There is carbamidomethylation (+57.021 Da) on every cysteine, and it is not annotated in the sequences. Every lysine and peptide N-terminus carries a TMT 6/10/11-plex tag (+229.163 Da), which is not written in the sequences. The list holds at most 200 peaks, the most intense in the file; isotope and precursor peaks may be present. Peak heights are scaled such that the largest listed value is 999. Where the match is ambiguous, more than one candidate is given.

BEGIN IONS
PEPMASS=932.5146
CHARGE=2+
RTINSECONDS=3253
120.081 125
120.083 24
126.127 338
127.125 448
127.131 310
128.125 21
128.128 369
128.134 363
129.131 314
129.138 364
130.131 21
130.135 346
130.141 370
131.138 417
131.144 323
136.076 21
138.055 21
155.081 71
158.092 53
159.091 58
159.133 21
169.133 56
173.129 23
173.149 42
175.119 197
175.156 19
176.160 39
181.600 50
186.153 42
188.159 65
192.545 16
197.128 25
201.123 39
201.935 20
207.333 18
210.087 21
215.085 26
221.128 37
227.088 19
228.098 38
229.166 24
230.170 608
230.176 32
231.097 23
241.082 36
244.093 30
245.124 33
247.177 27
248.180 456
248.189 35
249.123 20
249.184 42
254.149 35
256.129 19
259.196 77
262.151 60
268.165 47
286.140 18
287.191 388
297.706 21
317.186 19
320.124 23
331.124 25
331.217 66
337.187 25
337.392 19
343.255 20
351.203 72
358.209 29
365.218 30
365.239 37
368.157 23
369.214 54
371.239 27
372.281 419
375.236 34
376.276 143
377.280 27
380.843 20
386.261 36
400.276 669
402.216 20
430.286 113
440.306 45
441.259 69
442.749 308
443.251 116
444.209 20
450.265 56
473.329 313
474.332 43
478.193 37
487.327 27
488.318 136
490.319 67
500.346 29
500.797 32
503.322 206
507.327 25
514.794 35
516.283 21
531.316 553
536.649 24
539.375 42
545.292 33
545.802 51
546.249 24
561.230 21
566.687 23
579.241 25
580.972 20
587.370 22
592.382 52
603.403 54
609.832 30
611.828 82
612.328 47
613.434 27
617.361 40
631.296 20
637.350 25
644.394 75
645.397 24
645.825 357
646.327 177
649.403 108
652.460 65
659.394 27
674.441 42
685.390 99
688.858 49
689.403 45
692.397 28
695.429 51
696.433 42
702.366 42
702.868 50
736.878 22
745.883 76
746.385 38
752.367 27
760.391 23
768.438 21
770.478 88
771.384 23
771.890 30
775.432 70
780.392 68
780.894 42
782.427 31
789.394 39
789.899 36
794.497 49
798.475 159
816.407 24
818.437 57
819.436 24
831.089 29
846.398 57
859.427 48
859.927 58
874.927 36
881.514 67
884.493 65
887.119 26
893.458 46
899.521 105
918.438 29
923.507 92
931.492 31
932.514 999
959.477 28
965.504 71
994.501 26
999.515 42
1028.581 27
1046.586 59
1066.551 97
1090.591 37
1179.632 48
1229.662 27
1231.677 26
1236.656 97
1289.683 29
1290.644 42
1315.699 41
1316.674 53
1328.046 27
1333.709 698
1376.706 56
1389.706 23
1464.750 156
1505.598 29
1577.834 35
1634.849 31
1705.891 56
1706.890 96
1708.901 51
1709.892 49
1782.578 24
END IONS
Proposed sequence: GLMPGLTFSNELISR - 99%
Modified residues: only the fixed ones
Matched intensity: 63%
Backbone bonds with an ion: 13 of 14
Neutral mass: 1863.015 Da
Residues whose order the peaks leave open: S9-N10
Labelled peaks: 120.081 = immonium F; 126.127 = reporter; 127.125 = reporter; 127.131 = reporter; 128.125 = reporter; 128.128 = reporter; 128.134 = reporter; 129.131 = reporter; 129.138 = reporter; 130.131 = reporter; 130.135 = reporter; 130.141 = reporter; 131.138 = reporter; 131.144 = reporter; 155.081 = internal PG; 158.092 = y1-NH3; 173.129 = internal IS-CO; 175.119 = y1; 201.123 = internal IS; 221.128 = internal TF-CO; 230.170 = cleaved tag; 244.093 = internal NE; 245.124 = y2-NH3; 249.123 = internal TF; 259.196 = a1; 262.151 = y2; 268.165 = internal PGL; 287.191 = b1; 331.124 = internal SNE; 358.209 = y3-NH3; 369.214 = internal PGLT; 372.281 = a2; 375.236 = y3; 400.276 = b2; 443.251 = internal ELIS; 444.209 = internal SNEL; 478.193 = internal FSNE; 488.318 = y4; 503.322 = a3; 516.283 = internal PGLTF; 531.316 = b3; 609.832 = y11-H2O²⁺; 617.361 = y5; 685.390 = b5; 770.478 = a6; 798.475 = b6; 818.437 = y7; 819.436 = y7 isotope; 881.514 = b7-H2O; 899.521 = b7; 923.507 = parent-H2O²⁺; 932.514 = parent²⁺; 965.504 = y8; 1028.581 = b8-H2O; 1046.586 = b8; 1066.551 = y9; 1179.632 = y10; 1229.662 = b10-H2O; 1236.656 = y11; 1315.699 = y12-H2O; 1316.674 = y12-NH3; 1333.709 = y12; 1376.706 = b11; 1464.750 = y13; 1577.834 = y14

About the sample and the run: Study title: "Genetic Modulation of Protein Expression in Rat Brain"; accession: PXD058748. Source organism: Rattus norvegicus. Sample details: material: whole brain. The protease here was trypsin. MS2 spectra: HCD, acquired on Orbitrap Fusion.